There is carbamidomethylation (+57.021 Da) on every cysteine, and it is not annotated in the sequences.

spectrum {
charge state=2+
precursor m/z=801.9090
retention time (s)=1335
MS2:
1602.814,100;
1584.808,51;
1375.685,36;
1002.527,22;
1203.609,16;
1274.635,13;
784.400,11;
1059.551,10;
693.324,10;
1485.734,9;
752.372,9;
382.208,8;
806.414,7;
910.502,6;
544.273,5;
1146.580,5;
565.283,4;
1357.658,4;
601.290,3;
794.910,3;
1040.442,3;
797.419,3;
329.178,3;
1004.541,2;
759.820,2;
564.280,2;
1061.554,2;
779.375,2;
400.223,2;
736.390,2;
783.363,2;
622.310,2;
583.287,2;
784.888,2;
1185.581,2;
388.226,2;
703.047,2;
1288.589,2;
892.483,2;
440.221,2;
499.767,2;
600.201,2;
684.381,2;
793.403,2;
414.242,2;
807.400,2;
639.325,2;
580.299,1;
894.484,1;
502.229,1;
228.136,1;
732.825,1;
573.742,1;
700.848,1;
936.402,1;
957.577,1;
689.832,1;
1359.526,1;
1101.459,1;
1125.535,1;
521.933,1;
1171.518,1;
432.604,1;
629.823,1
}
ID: VQTAGSGPVLEYEPR [0.99]
Modifications: none
Formula: C70H111N19O24
Share of listed intensity explained: 70%
Cleavages seen: 10 of 14
Residues whose order the peaks leave open: P8-V9, Y12-R15
Assigned peaks: 564.28 = y4; 693.32 = y5; 806.41 = y6; 1002.53 = y8; 1059.55 = y9; 1146.58 = y10; 1203.61 = y11; 1274.64 = y12; 1375.69 = y13; 752.37 = y14²⁺; 228.14 = b2; 329.18 = b3; 400.22 = b4; 544.27 = b6; 601.29 = b7; 797.42 = b9; 910.50 = b10; 565.28 = y10-NH3²⁺; 1357.66 = y13-H2O; 1485.73 = y14-H2O; 382.21 = b4-H2O; 440.22 = b5-NH3; 583.29 = b7-H2O; 892.48 = b10-H2O; 1185.58 = b12-NH3; 793.40 = precursor-NH3²⁺; 1602.81 = precursor

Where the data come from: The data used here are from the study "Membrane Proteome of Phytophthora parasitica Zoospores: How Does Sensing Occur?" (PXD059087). Origin (species): Phytophthora nicotianae. Conditions of this sample: material: zoospore cell body membrane fraction; time: zoospore stage; medium: V8 liquid medium, then 2% water agar for 7 days, zoospores released in water; extract: membrane-enriched (Mem-PER), SDS-PAGE gel band in-gel tryptic digest. The proteins underwent trypsin digestion. Analysis was carried out on timsTOF Pro.